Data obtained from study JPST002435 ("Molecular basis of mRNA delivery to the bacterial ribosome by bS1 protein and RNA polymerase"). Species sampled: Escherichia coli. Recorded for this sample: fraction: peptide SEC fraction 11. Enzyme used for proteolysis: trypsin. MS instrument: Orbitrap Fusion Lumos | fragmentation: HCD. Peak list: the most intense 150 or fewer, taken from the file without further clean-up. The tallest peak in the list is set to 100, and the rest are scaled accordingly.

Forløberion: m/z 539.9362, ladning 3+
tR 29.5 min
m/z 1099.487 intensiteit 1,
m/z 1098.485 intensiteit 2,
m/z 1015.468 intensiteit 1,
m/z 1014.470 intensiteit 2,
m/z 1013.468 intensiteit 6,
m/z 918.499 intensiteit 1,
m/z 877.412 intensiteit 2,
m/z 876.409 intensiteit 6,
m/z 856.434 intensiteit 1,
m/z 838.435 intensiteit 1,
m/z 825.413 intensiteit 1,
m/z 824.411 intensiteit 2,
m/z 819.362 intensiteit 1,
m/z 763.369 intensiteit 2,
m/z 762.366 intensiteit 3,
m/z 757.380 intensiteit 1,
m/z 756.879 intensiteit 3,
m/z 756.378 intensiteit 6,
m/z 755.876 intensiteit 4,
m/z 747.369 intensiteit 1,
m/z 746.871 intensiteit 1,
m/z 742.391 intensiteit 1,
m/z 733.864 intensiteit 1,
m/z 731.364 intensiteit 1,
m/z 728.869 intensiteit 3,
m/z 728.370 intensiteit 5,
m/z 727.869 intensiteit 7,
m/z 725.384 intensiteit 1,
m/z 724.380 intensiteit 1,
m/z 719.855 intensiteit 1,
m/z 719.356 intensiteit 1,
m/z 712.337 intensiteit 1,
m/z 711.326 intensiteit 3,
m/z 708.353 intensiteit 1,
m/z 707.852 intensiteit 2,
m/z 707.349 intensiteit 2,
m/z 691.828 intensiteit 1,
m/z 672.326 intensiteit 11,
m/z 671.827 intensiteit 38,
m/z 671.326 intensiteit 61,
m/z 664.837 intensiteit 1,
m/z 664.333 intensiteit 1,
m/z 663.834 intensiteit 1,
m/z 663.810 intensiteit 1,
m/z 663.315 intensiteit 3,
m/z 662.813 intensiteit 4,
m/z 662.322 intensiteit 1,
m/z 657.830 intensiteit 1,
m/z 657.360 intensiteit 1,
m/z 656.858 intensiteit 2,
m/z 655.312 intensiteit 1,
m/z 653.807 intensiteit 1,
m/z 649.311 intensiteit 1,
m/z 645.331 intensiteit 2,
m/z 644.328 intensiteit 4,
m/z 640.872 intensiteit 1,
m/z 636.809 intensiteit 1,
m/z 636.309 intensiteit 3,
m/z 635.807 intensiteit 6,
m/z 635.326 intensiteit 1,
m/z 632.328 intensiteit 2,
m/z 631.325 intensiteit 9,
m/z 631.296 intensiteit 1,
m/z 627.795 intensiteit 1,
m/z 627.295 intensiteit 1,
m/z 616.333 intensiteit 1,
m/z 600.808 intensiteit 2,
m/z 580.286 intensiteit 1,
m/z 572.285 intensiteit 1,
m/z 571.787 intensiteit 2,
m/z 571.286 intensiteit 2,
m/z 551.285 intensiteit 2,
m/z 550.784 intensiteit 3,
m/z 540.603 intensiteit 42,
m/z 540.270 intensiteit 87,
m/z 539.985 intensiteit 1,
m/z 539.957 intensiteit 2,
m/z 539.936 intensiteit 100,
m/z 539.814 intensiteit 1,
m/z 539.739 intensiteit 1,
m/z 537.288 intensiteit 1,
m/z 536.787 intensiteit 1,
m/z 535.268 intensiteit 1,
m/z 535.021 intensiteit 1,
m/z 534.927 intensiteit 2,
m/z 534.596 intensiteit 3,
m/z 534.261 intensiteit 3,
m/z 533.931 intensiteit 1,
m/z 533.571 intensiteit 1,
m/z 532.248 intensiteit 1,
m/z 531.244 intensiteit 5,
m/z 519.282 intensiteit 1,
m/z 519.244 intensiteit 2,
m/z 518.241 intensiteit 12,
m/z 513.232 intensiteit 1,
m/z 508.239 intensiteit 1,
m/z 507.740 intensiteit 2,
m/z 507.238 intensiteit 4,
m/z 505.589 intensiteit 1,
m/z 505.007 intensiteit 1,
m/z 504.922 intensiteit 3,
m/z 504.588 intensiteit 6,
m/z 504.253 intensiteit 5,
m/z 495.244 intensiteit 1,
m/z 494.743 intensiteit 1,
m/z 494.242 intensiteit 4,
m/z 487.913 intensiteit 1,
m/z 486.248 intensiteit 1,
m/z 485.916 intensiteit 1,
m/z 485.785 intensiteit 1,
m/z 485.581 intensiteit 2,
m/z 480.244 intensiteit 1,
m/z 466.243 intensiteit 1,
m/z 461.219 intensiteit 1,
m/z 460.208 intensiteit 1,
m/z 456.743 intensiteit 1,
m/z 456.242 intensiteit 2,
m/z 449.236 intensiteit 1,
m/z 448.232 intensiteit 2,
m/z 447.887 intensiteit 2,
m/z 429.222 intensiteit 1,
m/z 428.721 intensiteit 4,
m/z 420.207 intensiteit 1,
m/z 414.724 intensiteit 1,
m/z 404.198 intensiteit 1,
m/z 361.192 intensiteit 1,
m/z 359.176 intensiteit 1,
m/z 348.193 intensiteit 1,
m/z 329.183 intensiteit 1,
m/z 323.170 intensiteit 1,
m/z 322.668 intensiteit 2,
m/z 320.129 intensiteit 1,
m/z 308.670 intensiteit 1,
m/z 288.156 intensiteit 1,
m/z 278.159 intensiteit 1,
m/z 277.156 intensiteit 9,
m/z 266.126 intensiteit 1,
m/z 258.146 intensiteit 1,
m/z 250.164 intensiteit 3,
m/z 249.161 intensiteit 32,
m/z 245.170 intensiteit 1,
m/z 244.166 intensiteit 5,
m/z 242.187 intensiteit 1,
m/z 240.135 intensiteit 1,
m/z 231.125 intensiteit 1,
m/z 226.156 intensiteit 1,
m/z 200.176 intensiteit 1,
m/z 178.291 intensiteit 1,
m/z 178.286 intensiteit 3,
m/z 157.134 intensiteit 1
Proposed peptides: no reliable match
Neutral mass: 1616.787 Da